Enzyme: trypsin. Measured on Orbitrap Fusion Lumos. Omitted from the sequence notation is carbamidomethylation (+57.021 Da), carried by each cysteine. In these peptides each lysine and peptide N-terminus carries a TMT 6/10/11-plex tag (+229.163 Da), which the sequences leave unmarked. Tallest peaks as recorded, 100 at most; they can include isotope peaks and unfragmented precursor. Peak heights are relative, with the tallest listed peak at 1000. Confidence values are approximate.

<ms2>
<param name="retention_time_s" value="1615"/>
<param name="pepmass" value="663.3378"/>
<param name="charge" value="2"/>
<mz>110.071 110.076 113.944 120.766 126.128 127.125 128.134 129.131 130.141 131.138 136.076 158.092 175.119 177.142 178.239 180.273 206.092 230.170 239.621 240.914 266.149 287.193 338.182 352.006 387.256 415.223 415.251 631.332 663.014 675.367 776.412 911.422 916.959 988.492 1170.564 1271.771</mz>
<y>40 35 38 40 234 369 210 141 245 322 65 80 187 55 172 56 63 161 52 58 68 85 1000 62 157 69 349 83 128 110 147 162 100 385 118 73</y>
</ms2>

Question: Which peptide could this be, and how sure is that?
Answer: GQPYTPDYR
Estimated confidence: 99%
Close rivals: none

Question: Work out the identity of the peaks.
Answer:
| m/z | ion |
|---|---|
| 126.13 | tag reporter |
| 127.13 | tag reporter |
| 128.13 | tag reporter |
| 129.13 | tag reporter |
| 130.14 | tag reporter |
| 131.14 | tag reporter |
| 136.08 | imm(Y) |
| 158.09 | y1-NH3 |
| 175.12 | y1 |
| 230.17 | whole tag |
| 287.19 | b1 |
| 338.18 | y2 |
| 387.26 | a2 |
| 415.25 | b2 |
| 675.37 | b4 |
| 776.41 | b5 |
| 911.42 | y7 |
| 988.49 | b7 |

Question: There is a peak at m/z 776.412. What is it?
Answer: The ion b5 gives the peak at m/z 776.412; it corresponds to the first 5 residues (GQPYT), charge 1+.

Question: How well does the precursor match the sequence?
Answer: m/z calculated: 663.3380. Resulting error: -0.3 ppm.